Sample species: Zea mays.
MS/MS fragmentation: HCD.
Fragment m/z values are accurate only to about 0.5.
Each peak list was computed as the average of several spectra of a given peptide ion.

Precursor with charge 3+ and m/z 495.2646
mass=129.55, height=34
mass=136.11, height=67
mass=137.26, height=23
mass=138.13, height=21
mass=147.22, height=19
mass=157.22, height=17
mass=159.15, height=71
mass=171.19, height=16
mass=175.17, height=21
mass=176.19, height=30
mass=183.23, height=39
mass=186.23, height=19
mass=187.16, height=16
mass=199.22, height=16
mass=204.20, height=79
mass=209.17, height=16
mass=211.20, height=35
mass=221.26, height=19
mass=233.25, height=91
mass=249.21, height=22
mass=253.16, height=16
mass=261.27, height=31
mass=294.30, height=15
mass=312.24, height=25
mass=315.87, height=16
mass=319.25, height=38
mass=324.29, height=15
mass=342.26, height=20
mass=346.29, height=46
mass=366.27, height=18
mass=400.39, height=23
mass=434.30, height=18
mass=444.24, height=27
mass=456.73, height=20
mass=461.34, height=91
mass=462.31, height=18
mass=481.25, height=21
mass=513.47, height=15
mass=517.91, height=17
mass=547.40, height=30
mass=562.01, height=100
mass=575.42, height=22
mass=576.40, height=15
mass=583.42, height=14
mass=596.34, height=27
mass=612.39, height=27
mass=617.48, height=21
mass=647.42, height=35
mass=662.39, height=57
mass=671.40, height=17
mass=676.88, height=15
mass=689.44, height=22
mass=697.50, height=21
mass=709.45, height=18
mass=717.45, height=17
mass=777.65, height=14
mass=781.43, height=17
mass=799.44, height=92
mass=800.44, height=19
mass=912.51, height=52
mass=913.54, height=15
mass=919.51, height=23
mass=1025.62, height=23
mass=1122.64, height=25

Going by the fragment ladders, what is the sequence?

The precursor at m/z 495.2646 with charge 3+ has a neutral mass of 1482.772 Da.

y series from the C-terminal end, starting value H2O + H+ (19.018):
y1 147.22: +128.20 = K/Q
y2 204.20: +56.98 = G
y3 319.25: +115.05 = D
y4 434.30: +115.05 = D
y5 547.40: +113.10 = L/I
y6 662.39: +114.99 = D
y7 799.44: +137.05 = H
y8 912.51: +113.07 = L/I
y9 1025.62: +113.11 = L/I
y10 1122.64: +97.02 = P
What is left from the last y ion to MH+: 361.14 = an unresolved gap

From these steps alone: [361.14 Da]PLLHDLDDG(K/Q). L = Leu or Ile.

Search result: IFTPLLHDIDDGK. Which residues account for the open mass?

361.14 Da is IFT, whose residues add up to 361.200.
Total: 1482.772 Da calculated, 1482.772 Da from the precursor.

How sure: 99%
Fragment annotation:
562.01 → y10++
799.44 → y7
233.25 → a2
204.20 → y2
662.39 → y6
912.51 → y8
319.25 → y3
261.27 → b2
547.40 → y5
612.39 → y11++
1122.64 → y10
1025.62 → y9
400.39 → y7++
456.73 → y8++
800.44 → y7 M+1
186.23 → y2-H2O
147.22 → y1
434.30 → y4
781.43 → y7-H2O
513.47 → y9++
913.54 → y8 M+1
583.42 → b10++